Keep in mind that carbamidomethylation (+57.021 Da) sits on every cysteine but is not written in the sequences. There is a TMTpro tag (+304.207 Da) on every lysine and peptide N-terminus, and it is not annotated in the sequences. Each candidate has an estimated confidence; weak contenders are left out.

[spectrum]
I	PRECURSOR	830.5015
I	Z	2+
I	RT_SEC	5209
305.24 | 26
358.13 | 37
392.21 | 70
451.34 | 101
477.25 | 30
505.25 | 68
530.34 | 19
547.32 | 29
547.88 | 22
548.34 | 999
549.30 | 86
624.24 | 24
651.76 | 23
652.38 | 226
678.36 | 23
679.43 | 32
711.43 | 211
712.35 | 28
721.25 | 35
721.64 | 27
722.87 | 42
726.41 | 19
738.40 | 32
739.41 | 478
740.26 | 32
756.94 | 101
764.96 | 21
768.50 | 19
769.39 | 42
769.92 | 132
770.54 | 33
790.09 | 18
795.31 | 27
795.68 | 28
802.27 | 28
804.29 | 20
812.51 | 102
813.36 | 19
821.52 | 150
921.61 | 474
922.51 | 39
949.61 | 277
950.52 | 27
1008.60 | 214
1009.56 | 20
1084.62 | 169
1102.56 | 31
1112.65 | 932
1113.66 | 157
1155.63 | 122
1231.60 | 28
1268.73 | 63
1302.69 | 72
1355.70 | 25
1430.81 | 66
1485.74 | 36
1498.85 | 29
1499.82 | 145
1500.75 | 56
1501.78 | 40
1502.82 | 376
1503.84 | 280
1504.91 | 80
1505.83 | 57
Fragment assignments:
- y1 +K, 451.34
- y2 +P, 548.34
- y3 +Y, 711.43
- y5 +PL, 921.61
- y6 +S, 1008.60
- y7 +F, 1155.63
- y8 +L, 1268.73
- b1 +S, 392.21
- b2 +L, 505.25
- b3 +F, 652.38
- b4 +S, 739.41
- b6 +PL, 949.61
- b7 +Y, 1112.65
- y2-H2O, 530.34
- a2, 477.25
- a7, 1084.62
- parent-H2O^2+, 821.52
- y2 13C, 549.30
- y3 13C, 712.35
- b4 13C, 740.26
- y5 13C, 922.51
- b6 13C, 950.52
- y6 13C, 1009.56
- b7 13C, 1113.66
Possible sequences:
* SLFSPLYPK	0.99
Mods: only the fixed ones
Calculated mass: 1658.9893 Da
Precursor mass error: -0.5 ppm
Bond coverage: 7 of 8
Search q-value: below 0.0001
Source protein: Oligopeptide ABC transporter, periplasmic oligopeptide-binding protein OppA (KY5_5209, A0A291QFD3)
Location: 190-198
Organism: Streptomyces formicae
Neutral mass: 1658.988 Da

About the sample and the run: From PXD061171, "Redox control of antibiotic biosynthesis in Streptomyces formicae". The sample derives from Streptomyces formicae. Sample conditions: material: whole-cell biomass; medium: SFM agar; time: 5 days growth. Proteolysis: trypsin. Tandem mass spectra were obtained on Orbitrap Eclipse by means of CID fragmentation. Fragment m/z values are accurate only to about 0.5.